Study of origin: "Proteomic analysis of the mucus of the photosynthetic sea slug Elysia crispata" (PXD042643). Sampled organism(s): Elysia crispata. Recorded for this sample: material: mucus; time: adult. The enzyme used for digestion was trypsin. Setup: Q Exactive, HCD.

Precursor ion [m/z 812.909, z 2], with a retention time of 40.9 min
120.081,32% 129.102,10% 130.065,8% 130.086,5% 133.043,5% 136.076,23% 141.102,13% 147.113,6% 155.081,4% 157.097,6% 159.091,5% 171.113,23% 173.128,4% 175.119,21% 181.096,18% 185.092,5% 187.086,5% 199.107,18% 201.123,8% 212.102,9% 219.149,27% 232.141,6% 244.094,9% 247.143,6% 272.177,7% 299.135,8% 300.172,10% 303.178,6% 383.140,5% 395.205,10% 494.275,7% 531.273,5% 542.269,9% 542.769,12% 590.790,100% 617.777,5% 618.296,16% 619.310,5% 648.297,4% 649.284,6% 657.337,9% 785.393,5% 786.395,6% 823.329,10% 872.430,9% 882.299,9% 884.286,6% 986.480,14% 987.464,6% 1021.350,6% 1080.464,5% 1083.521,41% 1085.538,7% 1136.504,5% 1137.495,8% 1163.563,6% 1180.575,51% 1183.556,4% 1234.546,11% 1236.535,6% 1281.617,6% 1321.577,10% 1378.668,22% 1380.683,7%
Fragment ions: y1+ at 175.119, y2+ at 232.141, y3+ at 395.205, y4+ at 494.275, y5+ at 657.337, y6+ at 785.393, y7+ at 872.430, y8+ at 986.480, y9+ at 1083.521, y9++ at 542.269, y10+ at 1180.575, y10++ at 590.790, y11+ at 1281.617, y12+ at 1378.668, b2+ at 247.143, y10-NH3+ at 1163.563, a2+ at 219.149, PT-CO internal at 171.113, PT-H2O internal at 181.096, PT internal at 199.107, PN internal at 212.102, PNS internal at 299.135, imm F at 120.081, imm Y at 136.076, y9++ 13C at 542.769
Sequences that fit:
- FVPTPPNSQYVYGR	99%
Modifications: none
Elemental formula: C76H109N19O21
Monoisotopic mass: 1623.8045 Da
Intensity explained: 65%
Bonds covered: 12 of 13
Species: Elysia crispata
Neutral mass: 1623.803 Da